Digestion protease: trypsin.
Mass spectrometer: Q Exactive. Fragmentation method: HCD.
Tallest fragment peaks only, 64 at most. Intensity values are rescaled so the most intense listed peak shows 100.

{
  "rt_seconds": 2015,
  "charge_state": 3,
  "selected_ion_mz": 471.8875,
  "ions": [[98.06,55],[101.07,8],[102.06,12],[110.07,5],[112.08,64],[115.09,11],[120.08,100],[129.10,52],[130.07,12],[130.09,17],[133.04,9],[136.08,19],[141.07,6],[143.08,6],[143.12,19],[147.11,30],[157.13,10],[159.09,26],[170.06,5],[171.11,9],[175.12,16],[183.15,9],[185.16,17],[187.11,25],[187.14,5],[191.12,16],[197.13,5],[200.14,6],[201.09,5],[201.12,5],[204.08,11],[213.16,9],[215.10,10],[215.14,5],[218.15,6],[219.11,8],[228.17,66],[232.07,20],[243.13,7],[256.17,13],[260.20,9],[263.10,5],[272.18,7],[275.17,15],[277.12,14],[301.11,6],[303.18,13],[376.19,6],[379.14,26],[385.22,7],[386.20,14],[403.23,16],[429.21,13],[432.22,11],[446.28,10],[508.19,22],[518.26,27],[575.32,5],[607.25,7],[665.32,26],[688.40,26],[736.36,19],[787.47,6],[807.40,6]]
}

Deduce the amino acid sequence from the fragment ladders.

Charge 3+ and m/z 471.8875 put the neutral mass of the precursor at 1412.641 Da.

y series | from C-terminus | start H2O + H+ (19.018):
y1 147.11: +128.09 = K
y2 218.15: +71.04 = A
y3 275.17: +57.02 = G
y4 403.23: +128.06 = Q
y5 518.26: +115.03 = D
y6 665.32: +147.06 = F
y7 736.36: +71.04 = A
y8 807.40: +71.04 = A
Subtract the last y ion from the whole peptide (MH+): 606.25 = a stretch of undetermined residues

b series | from N-terminus | start H+ (1.007):
b2 232.07: +231.06 = a gap, perhaps A + C(+57.02)
b3 379.14: +147.07 = F
b4 508.19: +129.05 = E
b5 607.25: +99.06 = V

Sequence with mass gaps: {231.06}FEVAAFDQGAK.

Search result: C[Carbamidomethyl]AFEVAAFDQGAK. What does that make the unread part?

231.06 Da is C[Carbamidomethyl]A, whose residues add up to 231.068.
Its calculated mass is 1412.639 Da, and the precursor gives 1412.641.

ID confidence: 99%
Ions assigned: 120.08 Imm-F, 129.10 y(1)-H2O+, 147.11 y(1)+, 518.26 y(5)+, 665.32 y(6)+, 379.14 b(3)+, 508.19 b(4)+, 232.07 b(2)+, 736.36 y(7)+, 130.09 y(1)-NH3+, 403.23 y(4)+, 275.17 y(3)+, 386.20 y(4)-NH3+, 102.06 Imm-E, 204.08 a(2)+, 133.04 a(1)+, 101.07 Imm-Q, 607.25 b(5)+, 385.22 y(4)-H2O+, 301.11 int(DQG), 376.19 int(FEV), 807.40 y(8)+, 218.15 y(2)+, 200.14 y(2)-H2O+, 201.12 y(2)-NH3+